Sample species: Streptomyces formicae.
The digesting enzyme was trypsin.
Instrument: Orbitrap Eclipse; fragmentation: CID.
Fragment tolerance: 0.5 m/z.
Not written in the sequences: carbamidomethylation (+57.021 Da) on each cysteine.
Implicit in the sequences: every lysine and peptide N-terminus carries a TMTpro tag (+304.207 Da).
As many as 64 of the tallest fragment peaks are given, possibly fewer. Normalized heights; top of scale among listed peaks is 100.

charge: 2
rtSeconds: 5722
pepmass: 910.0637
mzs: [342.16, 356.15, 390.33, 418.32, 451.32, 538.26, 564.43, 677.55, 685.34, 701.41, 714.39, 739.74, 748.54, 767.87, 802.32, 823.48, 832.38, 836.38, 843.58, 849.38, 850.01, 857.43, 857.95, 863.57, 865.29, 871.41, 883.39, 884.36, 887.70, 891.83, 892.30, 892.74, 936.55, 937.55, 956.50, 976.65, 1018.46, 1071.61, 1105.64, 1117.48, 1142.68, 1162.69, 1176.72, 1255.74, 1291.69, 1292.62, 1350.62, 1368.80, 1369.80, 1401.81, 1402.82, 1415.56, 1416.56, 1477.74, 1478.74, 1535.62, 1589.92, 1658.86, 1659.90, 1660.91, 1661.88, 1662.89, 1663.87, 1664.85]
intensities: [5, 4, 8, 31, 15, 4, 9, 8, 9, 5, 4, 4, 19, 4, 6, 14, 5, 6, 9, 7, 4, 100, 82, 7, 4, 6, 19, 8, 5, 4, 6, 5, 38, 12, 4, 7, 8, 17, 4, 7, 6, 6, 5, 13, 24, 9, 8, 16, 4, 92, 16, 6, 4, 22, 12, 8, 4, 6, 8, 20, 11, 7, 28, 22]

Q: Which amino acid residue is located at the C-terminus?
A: Lysine, symbol K.

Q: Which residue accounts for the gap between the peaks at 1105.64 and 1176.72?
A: The separation is 71.08, consistent with alanine (A) at residue mass 71.04.

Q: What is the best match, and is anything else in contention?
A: LPQAELDALLK 0.99

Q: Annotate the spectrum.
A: 390.33 = a1, 418.32 = b1, 451.32 = y1, 564.43 = y2, 677.55 = y3, 701.41 = y10^2, 714.39 = b4, 748.54 = y4, 843.58 = b5, 863.57 = y5, 956.50 = b6, 976.65 = y6, 1071.61 = b7, 1105.64 = y7, 1142.68 = b8, 1176.72 = y8, 1255.74 = b9, 1368.80 = b10, 1369.80 = b10 iso1, 1401.81 = y10, 1402.82 = y10 iso1

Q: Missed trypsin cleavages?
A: Zero.

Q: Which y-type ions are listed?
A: y1, y2, y3, y4, y5, y6, y7, y8 and y10.

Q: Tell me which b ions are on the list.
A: b1, b4, b5, b6, b7, b8, b9 and b10.

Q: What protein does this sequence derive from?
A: Probable phosphoketolase (KY5_7543c, A0A291QLH4), residues 212 to 222.